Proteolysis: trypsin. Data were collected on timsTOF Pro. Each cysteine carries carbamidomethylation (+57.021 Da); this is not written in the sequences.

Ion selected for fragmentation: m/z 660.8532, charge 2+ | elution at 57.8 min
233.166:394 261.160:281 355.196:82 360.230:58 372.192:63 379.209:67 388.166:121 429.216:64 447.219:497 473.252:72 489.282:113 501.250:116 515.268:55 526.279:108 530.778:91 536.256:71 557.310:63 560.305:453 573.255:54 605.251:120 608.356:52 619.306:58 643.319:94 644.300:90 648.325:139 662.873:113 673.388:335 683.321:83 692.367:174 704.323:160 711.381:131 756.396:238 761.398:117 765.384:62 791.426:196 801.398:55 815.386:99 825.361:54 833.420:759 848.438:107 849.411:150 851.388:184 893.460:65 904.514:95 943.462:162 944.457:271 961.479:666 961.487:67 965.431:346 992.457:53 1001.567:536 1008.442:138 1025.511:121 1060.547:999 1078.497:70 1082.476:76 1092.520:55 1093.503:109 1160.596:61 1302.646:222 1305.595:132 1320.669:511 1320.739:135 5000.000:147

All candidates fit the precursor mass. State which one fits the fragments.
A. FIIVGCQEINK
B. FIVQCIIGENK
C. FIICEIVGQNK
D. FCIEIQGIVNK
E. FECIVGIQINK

FIVQCIIGENK, candidate B. Counting the matched b and y ions gives 3 for A, 11 for B, 3 for C, 4 for D and 2 for E.

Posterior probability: 0.99
Assigned peaks:
1060.547: b9
833.420: y7
961.479: y8
447.219: y4
560.305: y5
233.166: a2
673.388: y6
261.160: b2
944.457: y8-NH3
943.462: y8-H2O
648.325: b5
388.166: int. VQC
761.398: b6
501.250: int. IVQC
530.778: y9 2+
429.216: y4-H2O
372.192: y3-H2O
360.230: b3
515.268: int. QCII